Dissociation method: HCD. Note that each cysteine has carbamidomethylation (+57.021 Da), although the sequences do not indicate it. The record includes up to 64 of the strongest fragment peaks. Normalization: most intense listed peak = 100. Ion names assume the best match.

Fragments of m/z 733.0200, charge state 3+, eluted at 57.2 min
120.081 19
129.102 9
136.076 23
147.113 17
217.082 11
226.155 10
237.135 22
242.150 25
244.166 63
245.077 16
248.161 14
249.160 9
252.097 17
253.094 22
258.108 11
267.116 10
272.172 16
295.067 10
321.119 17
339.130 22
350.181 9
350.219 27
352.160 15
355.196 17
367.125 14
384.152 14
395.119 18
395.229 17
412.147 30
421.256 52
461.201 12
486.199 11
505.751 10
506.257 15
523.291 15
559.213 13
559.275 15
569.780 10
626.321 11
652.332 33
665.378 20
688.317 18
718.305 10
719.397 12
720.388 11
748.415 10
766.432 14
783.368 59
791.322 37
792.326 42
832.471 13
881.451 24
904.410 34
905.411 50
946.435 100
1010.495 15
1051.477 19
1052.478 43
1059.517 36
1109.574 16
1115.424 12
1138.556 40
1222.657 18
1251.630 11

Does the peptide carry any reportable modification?
No modifications to list.

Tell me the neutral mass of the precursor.
It is 2196.038 Da, since (m/z − 1.00728) × 3 gives that value.

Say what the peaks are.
{"120.081": "imm(F)", "129.102": "y1-H2O", "136.076": "imm(Y)", "147.113": "y1", "217.082": "internal-TD", "237.135": "b2", "242.150": "internal-QL", "245.077": "internal-DE", "248.161": "y2", "258.108": "internal-EQ", "350.219": "b3", "395.229": "y3", "421.256": "b4", "461.201": "internal-PFTD", "505.751": "b9^2", "506.257": "y4-NH3", "523.291": "y4", "569.780": "b10^2", "626.321": "b11^2", "652.332": "y5", "665.378": "b6", "718.305": "internal-PFTDEQ", "748.415": "b7-H2O", "766.432": "b7", "783.368": "y6", "881.451": "b8", "946.435": "y7", "1010.495": "b9", "1059.517": "y8", "1138.556": "b10", "1251.630": "b11"}

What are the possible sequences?
VHLAPFTDEQLYMEQFTK, 90%